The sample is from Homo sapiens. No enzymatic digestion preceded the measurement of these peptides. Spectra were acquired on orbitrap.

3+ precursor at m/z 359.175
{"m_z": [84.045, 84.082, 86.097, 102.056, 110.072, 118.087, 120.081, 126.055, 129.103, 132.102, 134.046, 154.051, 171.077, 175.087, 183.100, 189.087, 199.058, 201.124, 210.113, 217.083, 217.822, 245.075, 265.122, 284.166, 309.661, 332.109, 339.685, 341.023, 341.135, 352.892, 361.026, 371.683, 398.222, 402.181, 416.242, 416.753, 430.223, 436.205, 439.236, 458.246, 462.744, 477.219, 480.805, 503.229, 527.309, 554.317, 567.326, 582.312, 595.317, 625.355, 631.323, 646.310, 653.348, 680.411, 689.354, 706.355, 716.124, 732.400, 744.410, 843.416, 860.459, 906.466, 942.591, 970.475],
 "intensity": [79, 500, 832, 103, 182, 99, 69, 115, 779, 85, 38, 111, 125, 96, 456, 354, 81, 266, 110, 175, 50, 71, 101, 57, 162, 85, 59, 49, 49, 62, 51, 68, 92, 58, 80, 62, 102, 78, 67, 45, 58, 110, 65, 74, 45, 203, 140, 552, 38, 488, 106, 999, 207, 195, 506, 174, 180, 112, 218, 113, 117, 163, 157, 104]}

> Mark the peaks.
84.05: imm(E-H2O)
84.08: imm(K-NH3)
86.10: imm(L/I)
102.06: imm(E)
110.07: imm(H)
118.09: y1
189.09: a2
201.12: y2-CH4SO
217.08: b2
265.12: y2
332.11: b3
398.22: y7-CH4SO(2+)
402.18: y3
430.22: y7(2+)
503.23: y4
567.33: y5-CH4SO
631.32: y5
680.41: y6-CH4SO
744.41: y6
970.48: y8-H2O

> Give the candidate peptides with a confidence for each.
SEDLKTHM(+15.99)V - confident